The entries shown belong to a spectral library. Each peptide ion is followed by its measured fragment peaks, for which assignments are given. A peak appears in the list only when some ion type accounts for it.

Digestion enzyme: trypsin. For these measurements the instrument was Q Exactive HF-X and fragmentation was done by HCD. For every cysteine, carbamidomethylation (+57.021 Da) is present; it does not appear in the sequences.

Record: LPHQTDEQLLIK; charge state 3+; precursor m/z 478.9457
101.0728;0.233 "immonium Q"
102.0568;0.226 "immonium E"
110.0733;0.346 "immonium H"
129.1043;0.580 "y_1-H2O"
130.0883;0.518 "y_1-NH3"
147.1150;1.000 "y_1"
187.1469;0.614 "y_3²⁺"
260.2007;0.796 "y_2"
346.6769;0.173 "b_6²⁺"
348.2081;0.122 "b_3"
363.1819;0.148 "int. PHQ"
373.2867;0.353 "y_3"
482.2054;0.149 "int. HQTD"
486.3713;0.401 "y_4"
579.2617;0.228 "int. PHQTD"
597.4077;0.168 "y_5-NH3"
612.8425;0.210 "y_10²⁺"
614.4320;0.190 "y_5"
652.3624;0.124 "y_11-H2O²⁺"
652.8594;0.187 "y_11-NH3²⁺"
661.3696;0.312 "y_11²⁺"
692.3455;0.125 "b_6"
743.4756;0.150 "y_6"
949.4473;0.199 "b_8"
1062.5391;0.144 "b_9"
1087.6222;0.146 "y_9"
Confidence: 99%